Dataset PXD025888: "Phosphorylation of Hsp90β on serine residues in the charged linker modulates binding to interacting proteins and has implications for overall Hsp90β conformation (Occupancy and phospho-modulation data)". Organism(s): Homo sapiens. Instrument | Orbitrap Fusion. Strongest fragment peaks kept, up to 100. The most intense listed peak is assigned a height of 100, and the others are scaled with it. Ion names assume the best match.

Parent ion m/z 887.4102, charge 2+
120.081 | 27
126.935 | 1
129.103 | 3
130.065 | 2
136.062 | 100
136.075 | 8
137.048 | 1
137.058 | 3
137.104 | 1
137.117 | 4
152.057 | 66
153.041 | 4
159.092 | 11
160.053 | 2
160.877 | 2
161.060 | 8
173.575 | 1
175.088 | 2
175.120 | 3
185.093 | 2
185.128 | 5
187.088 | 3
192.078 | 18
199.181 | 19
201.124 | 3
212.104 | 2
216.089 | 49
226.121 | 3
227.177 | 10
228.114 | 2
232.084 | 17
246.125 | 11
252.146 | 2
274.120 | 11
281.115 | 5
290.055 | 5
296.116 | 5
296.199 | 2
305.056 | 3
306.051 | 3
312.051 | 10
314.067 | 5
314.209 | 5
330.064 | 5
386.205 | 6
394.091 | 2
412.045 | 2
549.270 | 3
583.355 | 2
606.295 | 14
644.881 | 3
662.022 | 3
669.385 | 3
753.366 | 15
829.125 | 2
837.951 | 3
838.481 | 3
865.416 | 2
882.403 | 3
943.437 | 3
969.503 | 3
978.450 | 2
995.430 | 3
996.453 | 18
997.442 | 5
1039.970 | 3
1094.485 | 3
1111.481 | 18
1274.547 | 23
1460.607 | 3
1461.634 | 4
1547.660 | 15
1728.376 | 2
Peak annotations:
- 120.081: F immonium
- 136.075: Y immonium
- 159.092: W immonium
- 185.128: y1
- 199.181: a2
- 227.177: b2
- 296.199: b3-H2O
- 314.209: b3
- 386.205: y3
- 549.270: y4
- 606.295: y5
- 753.366: y6
- 882.403: y7
- 978.450: y8-H2O
- 996.453: y8
- 997.442: y8 isotope
- 1111.481: y9
- 1274.547: y10
- 1460.607: y11
- 1461.634: y11 isotope
- 1547.660: y12
Ranking:
* LISWYDNEFGYSNR(+10)	almost certain
Chemical formula: C75[13C]6H110N16[15N]4O25; Calculated monoisotopic mass: 1772.8034 Da; Mass error: +1.4 ppm; Matched intensity: 34%; Cleavages seen: 11 of 13; Residues whose order the peaks leave open: S12-N13